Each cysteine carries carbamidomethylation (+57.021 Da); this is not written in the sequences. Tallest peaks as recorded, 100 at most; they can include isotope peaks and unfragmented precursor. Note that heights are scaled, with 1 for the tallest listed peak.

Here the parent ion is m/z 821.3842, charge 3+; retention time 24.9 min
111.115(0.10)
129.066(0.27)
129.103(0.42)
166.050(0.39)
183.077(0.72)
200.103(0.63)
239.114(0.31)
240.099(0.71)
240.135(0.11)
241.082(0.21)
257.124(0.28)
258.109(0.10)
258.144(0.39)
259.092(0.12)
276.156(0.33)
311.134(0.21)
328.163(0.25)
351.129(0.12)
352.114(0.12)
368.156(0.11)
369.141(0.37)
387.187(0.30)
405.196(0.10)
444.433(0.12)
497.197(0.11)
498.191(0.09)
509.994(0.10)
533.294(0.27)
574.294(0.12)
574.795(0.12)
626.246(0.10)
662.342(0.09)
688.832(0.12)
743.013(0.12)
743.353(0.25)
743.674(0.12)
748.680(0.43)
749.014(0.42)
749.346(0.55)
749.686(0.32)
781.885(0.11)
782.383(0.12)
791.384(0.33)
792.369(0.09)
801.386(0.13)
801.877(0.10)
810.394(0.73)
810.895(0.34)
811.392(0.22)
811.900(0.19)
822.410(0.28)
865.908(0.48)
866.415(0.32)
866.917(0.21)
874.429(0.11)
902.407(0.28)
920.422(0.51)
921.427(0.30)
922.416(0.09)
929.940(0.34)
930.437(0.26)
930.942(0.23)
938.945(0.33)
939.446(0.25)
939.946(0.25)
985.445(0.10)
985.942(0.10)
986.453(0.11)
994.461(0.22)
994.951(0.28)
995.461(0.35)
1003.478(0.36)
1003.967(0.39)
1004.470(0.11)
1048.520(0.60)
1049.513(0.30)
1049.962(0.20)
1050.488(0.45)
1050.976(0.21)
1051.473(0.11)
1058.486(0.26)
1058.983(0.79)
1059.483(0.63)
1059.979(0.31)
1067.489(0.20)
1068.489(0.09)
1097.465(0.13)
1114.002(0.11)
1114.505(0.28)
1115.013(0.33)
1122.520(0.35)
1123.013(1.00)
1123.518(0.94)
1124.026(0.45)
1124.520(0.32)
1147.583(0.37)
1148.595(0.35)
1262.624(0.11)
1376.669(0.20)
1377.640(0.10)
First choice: AQQQEEQGSVNDVKEEEKEEK with an M+1 precursor
ID confidence: probable, 90%
Could also be: none
Modified residues: none; Elemental formula: C99H161N29O44; Explained intensity: 68%; Bond coverage: 17 of 20; Protein's organism: Homo sapiens; Observed mass: 2461.131 Da (M+1 peak); Order not shown by the fragments: A1-Q2, S9-V10, E20-K21
Ions assigned:
129.103 → y1-H2O
183.077 → b2-NH3
200.103 → b2
240.099 → int. QE-H2O
241.082 → int. EE-H2O
257.124 → int. QQ
258.109 → int. QE
258.144 → y2-H2O
259.092 → int. EE
276.156 → y2
311.134 → b3-NH3
328.163 → b3
387.187 → y3-H2O
405.196 → y3
533.294 → y4
574.294 → y9++
574.795 → y9++ 13C
662.342 → y5
688.832 → y11++
781.885 → y13++
782.383 → y13++ 13C
791.384 → y6
801.386 → y14-H2O++
801.877 → y14-NH3++
810.394 → y14++
810.895 → y14++ 13C
811.392 → y14++ 13C2
811.900 → y14++ 13C3
865.908 → y15-NH3++
866.415 → y15-NH3++ 13C
866.917 → y15-NH3++ 13C2
874.429 → y15++
902.407 → y7-H2O
920.422 → y7
921.427 → y7 13C
929.940 → y16-H2O++
930.437 → y16-H2O++ 13C
930.942 → y16-H2O++ 13C2
938.945 → y16++
939.446 → y16++ 13C
939.946 → y16++ 13C2
994.461 → y17-H2O++
1003.478 → y17++
1048.520 → y8
1058.486 → y18-H2O++
1058.983 → y18-NH3++
1059.483 → y18-NH3++ 13C
1059.979 → y18-NH3++ 13C2
1067.489 → y18++
1122.520 → y19-H2O++
1123.013 → y19-NH3++
1123.518 → y19-NH3++ 13C
1124.026 → y19-NH3++ 13C2
1124.520 → y19-NH3++ 13C3
1147.583 → y9
1148.595 → y9 13C
1262.624 → y10
1376.669 → y11

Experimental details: organism=Homo sapiens. Protein digestion was performed with trypsin. Fragmentation | HCD.